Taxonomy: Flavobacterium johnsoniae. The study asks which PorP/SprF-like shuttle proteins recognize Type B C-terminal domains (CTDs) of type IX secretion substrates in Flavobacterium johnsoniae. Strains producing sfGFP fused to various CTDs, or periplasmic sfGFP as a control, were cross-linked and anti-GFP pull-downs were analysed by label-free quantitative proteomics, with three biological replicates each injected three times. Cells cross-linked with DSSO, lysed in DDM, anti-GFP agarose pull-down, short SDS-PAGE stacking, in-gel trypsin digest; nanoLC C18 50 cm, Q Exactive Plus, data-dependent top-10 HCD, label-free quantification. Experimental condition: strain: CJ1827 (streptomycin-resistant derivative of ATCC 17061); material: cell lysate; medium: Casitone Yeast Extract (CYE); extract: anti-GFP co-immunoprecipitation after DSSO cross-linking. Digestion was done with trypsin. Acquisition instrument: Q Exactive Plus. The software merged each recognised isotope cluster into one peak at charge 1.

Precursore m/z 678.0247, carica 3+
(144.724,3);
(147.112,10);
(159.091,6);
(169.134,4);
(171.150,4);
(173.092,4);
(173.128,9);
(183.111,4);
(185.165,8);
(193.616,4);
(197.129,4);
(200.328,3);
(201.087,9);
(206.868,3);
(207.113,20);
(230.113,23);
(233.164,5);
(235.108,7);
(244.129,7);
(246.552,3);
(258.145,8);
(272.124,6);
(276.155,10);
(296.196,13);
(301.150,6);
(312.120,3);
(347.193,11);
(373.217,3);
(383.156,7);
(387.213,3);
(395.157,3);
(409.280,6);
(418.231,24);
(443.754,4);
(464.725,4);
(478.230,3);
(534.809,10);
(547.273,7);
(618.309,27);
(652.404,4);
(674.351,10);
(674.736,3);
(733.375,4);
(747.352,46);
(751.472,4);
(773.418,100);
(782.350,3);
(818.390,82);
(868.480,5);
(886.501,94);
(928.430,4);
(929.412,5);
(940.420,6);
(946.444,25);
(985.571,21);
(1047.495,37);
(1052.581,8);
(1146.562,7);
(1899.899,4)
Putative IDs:
  SFDKPVVIVTQAEAEAAEK: 0.99
Molecular formula: C90H146N22O31 | Calculated mass: 2031.0524 Da | Intensity explained: 86% | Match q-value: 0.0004 | Measured neutral mass: 2031.052 Da | Residues whose order the peaks leave open: S1-F2, D3-K4, P5-V6
Fragment annotation: b7+ at 773.418, b8+ at 886.501, y8+ at 818.390, y7+ at 747.352, y10+ at 1047.495, y6+ at 618.309, y9+ at 946.444, y4+ at 418.231, internal TQ at 230.113, b9+ at 985.571, a2+ at 207.113, internal PVV at 296.196, y3+ at 347.193, y2+ at 276.155, y1+ at 147.112, b10-H2O++ at 534.809, b6+ at 674.351, internal AE at 201.087, y2-H2O+ at 258.145, y11+ at 1146.562, y5+ at 547.273, internal DK at 244.129, b2+ at 235.108, internal PVVI at 409.280, internal AEA at 272.124, internal TQA at 301.150, y9-NH3+ at 929.412, b8++ at 443.754, internal PV-CO at 169.134, internal AE-CO at 173.092, y9-H2O+ at 928.430, y9-H2O++ at 464.725, internal PV at 197.129, b4+ at 478.230, b7++ at 387.213